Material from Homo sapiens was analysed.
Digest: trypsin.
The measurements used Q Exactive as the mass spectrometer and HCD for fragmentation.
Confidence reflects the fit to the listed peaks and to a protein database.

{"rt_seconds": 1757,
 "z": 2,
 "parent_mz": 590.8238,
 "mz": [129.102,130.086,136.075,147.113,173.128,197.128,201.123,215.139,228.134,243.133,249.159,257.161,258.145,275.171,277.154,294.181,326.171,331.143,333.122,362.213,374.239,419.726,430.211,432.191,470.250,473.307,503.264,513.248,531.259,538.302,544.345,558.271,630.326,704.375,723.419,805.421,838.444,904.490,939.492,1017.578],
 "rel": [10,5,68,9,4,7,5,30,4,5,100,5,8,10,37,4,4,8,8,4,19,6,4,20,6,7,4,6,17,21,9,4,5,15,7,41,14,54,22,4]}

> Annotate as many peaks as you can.
m/z 147.113: y1 +K
m/z 275.171: y2 +Q
m/z 374.239: y3 +V
m/z 473.307: y4 +V
m/z 544.345: y5 +A
m/z 704.375: y6 +C[Carbamidomethyl]
m/z 805.421: y7 +T
m/z 904.490: y8 +V
m/z 1017.578: y9 +I
m/z 277.154: b2 +YI
m/z 129.102: y1-H2O
m/z 130.086: y1-NH3
m/z 257.161: y2-H2O
m/z 258.145: y2-NH3
m/z 249.159: a2
m/z 173.128: internal VT-CO
m/z 201.123: internal VT
m/z 228.134: internal VQ
m/z 331.143: internal C[Carbamidomethyl]AV
m/z 333.122: internal TC[Carbamidomethyl]A
m/z 430.211: internal C[Carbamidomethyl]AVV
m/z 432.191: internal VTC[Carbamidomethyl]A
m/z 136.075: Imm-Y

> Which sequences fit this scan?
YIVTC[Carbamidomethyl]AVVQK
Assignment confidence: firm

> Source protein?
Dynein light chain Tctex-type 3 (DYNLT3, P51808), residues 64 to 73.

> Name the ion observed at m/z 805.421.
That peak, m/z 805.421, is y7: the last 7 residues (TCAVVQK), charge 1+.